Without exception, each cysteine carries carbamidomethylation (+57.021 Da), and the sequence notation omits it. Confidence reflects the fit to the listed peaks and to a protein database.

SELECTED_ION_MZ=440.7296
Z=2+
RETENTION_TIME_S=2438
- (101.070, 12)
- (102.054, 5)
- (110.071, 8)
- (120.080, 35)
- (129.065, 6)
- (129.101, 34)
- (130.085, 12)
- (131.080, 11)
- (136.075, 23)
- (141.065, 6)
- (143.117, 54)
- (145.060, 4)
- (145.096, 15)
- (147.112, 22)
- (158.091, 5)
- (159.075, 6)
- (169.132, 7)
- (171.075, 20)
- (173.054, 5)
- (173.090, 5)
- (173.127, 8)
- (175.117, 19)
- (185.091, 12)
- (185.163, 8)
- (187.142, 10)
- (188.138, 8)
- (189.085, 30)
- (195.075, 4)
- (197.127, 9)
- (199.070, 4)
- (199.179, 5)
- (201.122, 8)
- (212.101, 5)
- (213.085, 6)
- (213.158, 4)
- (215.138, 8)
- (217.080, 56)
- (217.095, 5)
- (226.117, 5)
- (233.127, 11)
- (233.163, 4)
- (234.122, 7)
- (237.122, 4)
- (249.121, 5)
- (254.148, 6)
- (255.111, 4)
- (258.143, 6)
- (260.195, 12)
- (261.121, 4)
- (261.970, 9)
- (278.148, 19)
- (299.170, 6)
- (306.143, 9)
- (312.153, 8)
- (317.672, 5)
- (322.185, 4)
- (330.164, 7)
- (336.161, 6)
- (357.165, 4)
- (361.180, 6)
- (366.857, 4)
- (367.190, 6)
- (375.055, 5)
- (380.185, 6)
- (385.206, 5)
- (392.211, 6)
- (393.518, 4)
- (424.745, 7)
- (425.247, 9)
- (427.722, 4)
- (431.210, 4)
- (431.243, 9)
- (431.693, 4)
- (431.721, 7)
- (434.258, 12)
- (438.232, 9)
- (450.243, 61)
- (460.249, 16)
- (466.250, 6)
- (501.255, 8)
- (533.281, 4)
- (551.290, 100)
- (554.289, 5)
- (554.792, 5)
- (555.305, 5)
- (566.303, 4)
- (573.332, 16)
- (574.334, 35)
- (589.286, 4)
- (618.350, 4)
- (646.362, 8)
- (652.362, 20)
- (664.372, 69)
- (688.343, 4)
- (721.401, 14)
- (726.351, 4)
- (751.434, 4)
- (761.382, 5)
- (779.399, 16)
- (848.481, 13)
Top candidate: TDLTGAFR
Estimated probability: 0.99
Alternatives: none
Chemical formula: C38H61N11O13 | Precursor mass error: -0.4 ppm | Cleavages seen: 6 of 7 | Protein match: Aromatic-L-amino-acid decarboxylase (DDC, P20711) | Protein's organism: Homo sapiens | Measured neutral mass: 879.445 Da | Stretches of unproven order: G5-A6
Annotated peaks:
551.29,y5
664.37,y6
450.24,y4
217.08,b2
120.08,immonium F
189.09,a2
175.12,y1
779.40,y7
312.15,b3-H2O
646.36,y6-H2O
431.72,prec-H2O++
330.16,b3
761.38,y7-H2O
158.09,y1-NH3
533.28,y5-H2O
199.07,b2-H2O
431.21,b4
322.19,y2

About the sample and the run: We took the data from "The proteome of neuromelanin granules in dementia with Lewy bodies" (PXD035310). Organism of origin: Homo sapiens. Digestion of the proteins employed trypsin. Recorded with HCD fragmentation (instrument: Orbitrap Fusion Lumos).